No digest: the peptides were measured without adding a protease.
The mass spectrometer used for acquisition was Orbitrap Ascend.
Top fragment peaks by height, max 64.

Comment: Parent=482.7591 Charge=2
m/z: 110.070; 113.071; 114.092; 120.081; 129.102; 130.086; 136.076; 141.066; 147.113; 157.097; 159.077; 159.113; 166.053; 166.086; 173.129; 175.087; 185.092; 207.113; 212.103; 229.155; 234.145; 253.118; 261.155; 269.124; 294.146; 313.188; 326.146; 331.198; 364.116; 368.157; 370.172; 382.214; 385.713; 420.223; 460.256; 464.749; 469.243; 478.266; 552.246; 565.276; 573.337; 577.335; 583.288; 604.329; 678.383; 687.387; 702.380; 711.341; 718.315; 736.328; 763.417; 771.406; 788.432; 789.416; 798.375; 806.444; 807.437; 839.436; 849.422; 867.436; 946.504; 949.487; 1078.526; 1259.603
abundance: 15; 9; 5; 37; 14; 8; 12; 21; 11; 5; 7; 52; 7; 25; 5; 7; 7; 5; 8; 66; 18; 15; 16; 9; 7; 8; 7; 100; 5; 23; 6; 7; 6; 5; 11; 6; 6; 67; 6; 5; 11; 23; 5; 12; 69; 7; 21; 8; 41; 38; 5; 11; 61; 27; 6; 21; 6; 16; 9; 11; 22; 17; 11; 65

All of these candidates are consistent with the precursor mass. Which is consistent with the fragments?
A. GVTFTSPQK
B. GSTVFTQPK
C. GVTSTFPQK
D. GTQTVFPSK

D
The number of matched b and y ions is 2 for A, 1 for B, 2 for C and 8 for D.

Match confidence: 99%
Identified fragments: y1+ = 147.113; y2+ = 234.145; y3+ = 331.198; y4+ = 478.266; y5+ = 577.335; y6+ = 678.383; y7+ = 806.444; b2+ = 159.077; y1-H2O+ = 129.102; y1-NH3+ = 130.086; y3-H2O+ = 313.188; y4-H2O+ = 460.256; y7-H2O+ = 788.432; y7-NH3+ = 789.416; b2-H2O+ = 141.066; b3-H2O+ = 269.124; b4-H2O+ = 370.172; b5-H2O+ = 469.243; PS-CO internal = 157.097; PS internal = 185.092; imm(F) = 120.081
Probably co-isolated: TSHVSAQSF, charge 2, m/z 482.23; its peaks: y1+ = 166.086; y2+ = 253.118; b3+ = 326.146; b6+ = 583.288; b7+ = 711.341; b8+ = 798.375